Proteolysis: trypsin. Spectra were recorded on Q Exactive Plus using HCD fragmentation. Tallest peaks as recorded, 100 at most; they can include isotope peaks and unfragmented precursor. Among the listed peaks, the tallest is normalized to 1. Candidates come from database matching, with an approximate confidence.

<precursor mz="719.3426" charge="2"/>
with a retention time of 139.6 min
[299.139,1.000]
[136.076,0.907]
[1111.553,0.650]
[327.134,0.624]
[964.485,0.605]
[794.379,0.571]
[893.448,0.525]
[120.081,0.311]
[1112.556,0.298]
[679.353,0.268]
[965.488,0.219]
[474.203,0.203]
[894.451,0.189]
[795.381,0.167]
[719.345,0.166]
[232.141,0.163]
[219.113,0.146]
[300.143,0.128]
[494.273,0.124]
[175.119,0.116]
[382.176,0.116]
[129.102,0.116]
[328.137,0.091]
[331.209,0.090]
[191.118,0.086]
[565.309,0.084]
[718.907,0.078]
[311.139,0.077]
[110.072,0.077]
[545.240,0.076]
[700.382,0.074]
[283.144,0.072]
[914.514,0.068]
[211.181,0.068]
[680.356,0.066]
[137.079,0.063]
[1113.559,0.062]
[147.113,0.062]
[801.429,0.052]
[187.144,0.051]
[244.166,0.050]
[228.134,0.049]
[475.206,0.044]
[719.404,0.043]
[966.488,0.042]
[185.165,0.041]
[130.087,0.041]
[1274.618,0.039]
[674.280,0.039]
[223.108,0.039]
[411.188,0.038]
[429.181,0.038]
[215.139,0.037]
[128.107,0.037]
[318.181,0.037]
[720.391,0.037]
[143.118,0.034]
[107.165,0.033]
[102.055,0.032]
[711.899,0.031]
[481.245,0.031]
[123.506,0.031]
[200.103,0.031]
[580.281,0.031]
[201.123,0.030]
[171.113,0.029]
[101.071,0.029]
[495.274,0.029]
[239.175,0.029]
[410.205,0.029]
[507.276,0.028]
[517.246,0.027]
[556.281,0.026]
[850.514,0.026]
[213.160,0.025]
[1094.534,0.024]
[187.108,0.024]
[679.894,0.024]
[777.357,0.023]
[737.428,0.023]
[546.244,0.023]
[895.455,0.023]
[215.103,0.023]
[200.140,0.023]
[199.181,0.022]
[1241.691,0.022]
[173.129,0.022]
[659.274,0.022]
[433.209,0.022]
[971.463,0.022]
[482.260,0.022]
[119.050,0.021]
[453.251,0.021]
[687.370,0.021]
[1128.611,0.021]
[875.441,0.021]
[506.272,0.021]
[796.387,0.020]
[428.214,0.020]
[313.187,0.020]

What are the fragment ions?
F immonium at 120.081; Y immonium at 136.076; Y immonium M+1 at 137.079; int(AV-28) at 143.118; int(AV) at 171.113; y_1 at 175.119; int(VD-28) at 187.108; int(FA-28) at 191.118; int(VD) at 215.103; int(FA) at 219.113; y_2 at 232.141; int(YF-28) at 283.144; a_2 at 299.139; a_2 M+1 at 300.143; int(YF) at 311.139; int(FAV) at 318.181; b_2 at 327.134; b_2 M+1 at 328.137; y_3 at 331.209; int(YFA) at 382.176; int(FAVD) at 433.209; b_3 at 474.203; b_3 M+1 at 475.206; int(YFAV) at 481.245; y_4 at 494.273; y_4 M+1 at 495.274; a_4 at 517.246; b_4 at 545.240; b_4 M+1 at 546.244; y_10^2+ at 556.281; y_5 at 565.309; y_6 at 679.353; y_6 M+1 at 680.356; parent^2+ at 719.345; y_7-17 at 777.357; y_7 at 794.379; y_7 M+1 at 795.381; y_7 M+2 at 796.387; y_8-18 at 875.441; y_8 at 893.448; y_8 M+1 at 894.451; y_8 M+2 at 895.455; y_9 at 964.485; y_9 M+1 at 965.488; y_9 M+2 at 966.488; y_10-17 at 1094.534; y_10 at 1111.553; y_10 M+1 at 1112.556; y_10 M+2 at 1113.559; y_11 at 1274.618

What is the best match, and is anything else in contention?
  YYFAVDNAYVGR, firm, 99%

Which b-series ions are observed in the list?
b2, b3 and b4.

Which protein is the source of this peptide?
FI19812p1 (CG5484-RC, H8F4V3), residues 176 to 187 (other genes whose proteins hold it: 2).